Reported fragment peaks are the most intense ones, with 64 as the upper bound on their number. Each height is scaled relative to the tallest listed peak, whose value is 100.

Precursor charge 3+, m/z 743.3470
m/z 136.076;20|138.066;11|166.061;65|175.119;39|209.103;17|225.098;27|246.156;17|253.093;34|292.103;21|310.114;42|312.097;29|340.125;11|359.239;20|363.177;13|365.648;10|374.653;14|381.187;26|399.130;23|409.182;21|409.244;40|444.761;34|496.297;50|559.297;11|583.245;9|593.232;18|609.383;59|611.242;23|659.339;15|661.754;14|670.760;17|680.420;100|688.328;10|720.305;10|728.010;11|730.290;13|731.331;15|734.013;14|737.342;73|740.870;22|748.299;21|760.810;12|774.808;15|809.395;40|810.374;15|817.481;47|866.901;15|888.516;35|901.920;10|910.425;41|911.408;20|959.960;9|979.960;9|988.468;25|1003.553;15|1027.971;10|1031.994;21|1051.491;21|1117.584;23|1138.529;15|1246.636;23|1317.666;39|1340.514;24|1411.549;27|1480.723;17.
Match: (fo)-HSGVSDHYAENDAHALHLAR
Assignment confidence: 0.80
Other possibilities: HS(fo)GVSDHYAENDAHALHLAR (0.10)
These differ only in where the modification sits.
Source protein: Propionyl CoA carboxylase beta subunit (lpg1827, Q5ZUH1)
Protein positions: 241-260
Protein's organism: Legionella pneumophila
Measured neutral mass: 2227.019 Da
Peak assignments for the first candidate: {"y1": 175.119, "y2": 246.156, "y3": 359.239, "y4": 496.297, "y5": 609.383, "y6": 680.420, "y7": 817.481, "y7++": 409.244, "y8": 888.516, "y8++": 444.761, "y10": 1117.584, "y10++": 559.297, "y11": 1246.636, "y12": 1317.666, "y12++": 659.339, "y13": 1480.723, "y13++": 740.870, "y14++": 809.395, "y16++": 910.425, "y17++": 959.960, "y18++": 988.468, "y19++": 1031.994, "y19+++": 688.328, "b1": 166.061, "b2": 253.093, "b3": 310.114, "b4": 409.182, "b6": 611.242, "b7": 748.299, "b7++": 374.653, "b12": 1340.514, "b12++": 670.760, "b13": 1411.549, "b14++": 774.808, "y16-NH3++": 901.920, "y18-NH3++": 979.960, "b3-H2O": 292.103, "b6-H2O": 593.232, "b7-H2O": 730.290, "b7-H2O++": 365.648, "b12-H2O++": 661.754, "a1": 138.066, "a2": 225.098, "a4": 381.187, "a6": 583.245, "a7": 720.305, "precursor-H2O+++": 737.342, "internal AH": 209.103, "internal SDH": 340.125, "Imm-Y": 136.076}

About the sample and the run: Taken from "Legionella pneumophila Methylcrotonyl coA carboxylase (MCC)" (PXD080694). Species in the dataset: Legionella pneumophila subsp. pneumophila and Legionella pneumophila subsp. pneumophila str. Philadelphia 1. The sample: strain: Philadelphia 1 (ATCC 33152); extract: StrepXT affinity purification, SDS-PAGE gel band. Cleaved with trypsin. The peptides were measured on Orbitrap Exploris 240.